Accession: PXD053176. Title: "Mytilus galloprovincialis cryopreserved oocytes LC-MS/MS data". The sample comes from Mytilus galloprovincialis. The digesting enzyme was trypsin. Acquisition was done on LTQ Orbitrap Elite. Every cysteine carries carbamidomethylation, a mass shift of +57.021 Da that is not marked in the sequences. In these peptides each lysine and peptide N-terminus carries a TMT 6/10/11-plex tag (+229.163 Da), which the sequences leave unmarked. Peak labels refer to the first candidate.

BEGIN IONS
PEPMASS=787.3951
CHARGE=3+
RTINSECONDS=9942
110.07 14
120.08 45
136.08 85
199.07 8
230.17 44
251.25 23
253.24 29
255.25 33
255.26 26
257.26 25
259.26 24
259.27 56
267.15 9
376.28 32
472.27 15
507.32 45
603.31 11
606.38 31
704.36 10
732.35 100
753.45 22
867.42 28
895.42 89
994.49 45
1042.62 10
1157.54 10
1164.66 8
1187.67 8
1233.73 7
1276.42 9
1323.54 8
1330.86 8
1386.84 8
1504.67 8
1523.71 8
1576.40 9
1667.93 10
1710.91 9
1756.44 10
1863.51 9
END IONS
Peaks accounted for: [(376.28, "y(1) +K"), (507.32, "y(2) +M"), (606.38, "y(3) +V"), (753.45, "y(4) +F"), (472.27, "b(2) +QN"), (603.31, "b(3) +M"), (732.35, "b(4) +E"), (895.42, "b(5) +Y"), (994.49, "b(6) +V"), (1157.54, "b(7) +Y"), (704.36, "a(4)"), (867.42, "a(5)"), (120.08, "imm F"), (136.08, "imm Y"), (230.17, "whole tag")]
Sequence: QNMEYVYSSEFFVMK - almost certain
Formula: C103[13C]8H164N20[15N]2O30S2
Calculated monoisotopic mass: 2359.1634 Da
Precursor mass error: +0.0 ppm
Matched intensity: 62%
Cleavages seen: 10 of 14
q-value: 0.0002
Observed mass: 2359.163 Da